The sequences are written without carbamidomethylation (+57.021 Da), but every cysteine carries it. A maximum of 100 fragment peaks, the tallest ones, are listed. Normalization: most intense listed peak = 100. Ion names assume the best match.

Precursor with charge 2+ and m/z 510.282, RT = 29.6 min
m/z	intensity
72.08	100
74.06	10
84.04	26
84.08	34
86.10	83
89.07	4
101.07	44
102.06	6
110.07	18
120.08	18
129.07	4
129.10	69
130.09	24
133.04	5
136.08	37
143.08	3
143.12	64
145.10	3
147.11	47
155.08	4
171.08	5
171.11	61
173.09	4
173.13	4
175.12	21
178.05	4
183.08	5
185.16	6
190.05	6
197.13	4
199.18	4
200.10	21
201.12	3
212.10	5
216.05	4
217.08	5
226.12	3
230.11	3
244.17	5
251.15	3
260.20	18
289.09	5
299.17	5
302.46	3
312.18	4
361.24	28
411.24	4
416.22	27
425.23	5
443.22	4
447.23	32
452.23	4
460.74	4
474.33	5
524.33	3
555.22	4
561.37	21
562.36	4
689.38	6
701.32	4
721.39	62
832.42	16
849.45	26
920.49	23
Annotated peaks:
- imm(V), 72.08
- imm(T), 74.06
- imm(Q-NH3), 84.04
- imm(K-NH3), 84.08
- imm(L/I), 86.10
- imm(Q), 101.07
- y1-H2O, 129.10
- y1-NH3, 130.09
- imm(C(cam)), 133.04
- a2, 143.12
- y1, 147.11
- b2, 171.11
- internal SI-CO, 173.13
- internal AQ, 200.10
- internal SI, 201.12
- y2, 260.20
- internal QC, 289.09
- b3, 299.17
- y3, 361.24
- y7-H2O 2+, 416.22
- y7 2+, 425.23
- y8-NH3 2+, 452.23
- y8 2+, 460.74
- y4, 474.33
- y5, 561.37
- y6, 721.39
- y7-NH3, 832.42
- y7, 849.45
- y8, 920.49
Peptide call: VAQCSITIK - 99%
Chemical formula: C43H78N12O14S
Monoisotopic mass: 1018.5481 Da
From protein: S-phase kinase-associated protein 1 (A0A7M6UCG8)
Location: 20-28
Taxon: Nasonia vitripennis
Precursor neutral mass: 1018.549 Da

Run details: Biological source: Nasonia vitripennis. Proteolysis was carried out with trypsin. Measurements were performed with Q Exactive HF as the instrument.